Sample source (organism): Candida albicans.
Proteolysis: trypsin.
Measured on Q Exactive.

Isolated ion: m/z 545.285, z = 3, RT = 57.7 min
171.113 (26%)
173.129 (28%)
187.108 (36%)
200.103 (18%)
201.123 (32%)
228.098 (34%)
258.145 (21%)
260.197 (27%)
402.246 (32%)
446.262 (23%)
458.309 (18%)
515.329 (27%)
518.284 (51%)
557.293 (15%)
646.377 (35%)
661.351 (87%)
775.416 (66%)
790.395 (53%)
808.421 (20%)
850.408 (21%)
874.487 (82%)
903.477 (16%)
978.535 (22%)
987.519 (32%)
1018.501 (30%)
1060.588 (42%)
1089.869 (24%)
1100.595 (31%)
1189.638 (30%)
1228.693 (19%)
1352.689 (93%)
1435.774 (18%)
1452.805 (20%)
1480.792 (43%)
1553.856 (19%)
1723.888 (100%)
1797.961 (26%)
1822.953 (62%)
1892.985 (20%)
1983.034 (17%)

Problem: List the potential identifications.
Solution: VAQAFVDLESQADLK 0.99

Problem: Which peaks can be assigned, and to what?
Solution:
m/z 171.113: b2
m/z 260.197: y2
m/z 446.262: y4
m/z 557.293: y5-NH3
m/z 661.351: y6
m/z 790.395: y7
m/z 903.477: y8
m/z 1018.501: y9
Another precursor seems to contribute: LSSAVGWKYESVVEKLEEK (4+, m/z 546.04): b2 201.123, y4 518.284, y5 646.377, y6 775.416, y7 874.487, y9 1060.588, y10 1189.638, y11 1352.689, y12 1480.792, y14 1723.888, y15 1822.953